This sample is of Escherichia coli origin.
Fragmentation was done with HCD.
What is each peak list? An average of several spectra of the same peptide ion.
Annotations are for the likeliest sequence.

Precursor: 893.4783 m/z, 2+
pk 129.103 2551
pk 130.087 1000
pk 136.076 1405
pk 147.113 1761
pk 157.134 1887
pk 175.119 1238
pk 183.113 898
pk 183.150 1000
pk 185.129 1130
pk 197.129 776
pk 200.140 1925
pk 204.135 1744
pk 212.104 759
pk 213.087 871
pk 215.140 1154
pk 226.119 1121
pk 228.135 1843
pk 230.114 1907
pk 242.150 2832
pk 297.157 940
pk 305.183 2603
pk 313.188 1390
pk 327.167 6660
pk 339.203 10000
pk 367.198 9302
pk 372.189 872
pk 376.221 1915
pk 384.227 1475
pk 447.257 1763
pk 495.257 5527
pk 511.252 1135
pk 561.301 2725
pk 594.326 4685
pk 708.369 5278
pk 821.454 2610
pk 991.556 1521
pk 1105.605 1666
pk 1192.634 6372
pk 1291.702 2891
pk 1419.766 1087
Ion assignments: 129.103 [y1-H2O+] | 130.087 [y1-NH3+] | 147.113 [y1+] | 157.134 [AI-CO internal] | 185.129 [AI internal] | 200.140 [QV-CO internal] | 204.135 [y2+] | 212.104 [ATG-H2O internal] | 226.119 [a3+] | 228.135 [QV internal] | 230.114 [ATG internal] | 242.150 [IQ internal] | 305.183 [y3+] | 313.188 [AIQ internal] | 339.203 [a4+] | 367.198 [b4+] | 372.189 [SNVA internal] | 376.221 [y4+] | 384.227 [AAIQ internal] | 447.257 [y5+] | 495.257 [b5+] | 561.301 [y6+] | 594.326 [b6+] | 708.369 [y7+] | 821.454 [y8+] | 991.556 [y10+] | 1105.605 [y11+] | 1192.634 [y12+] | 1291.702 [y13+] | 1419.766 [y14+]
Proposed peptides:
1. E(-18.01)AAIQVSNVAIFNAATGK | high
Mods: cyclisation to pyroglutamate on E1; Calculated mass: 1784.9421 Da; Source protein: Large ribosomal subunit protein uL24 (rplX, P60624); Protein positions: 62-79; Taxon: Escherichia coli; Residues the ladder does not order: E1-I4, V9-A10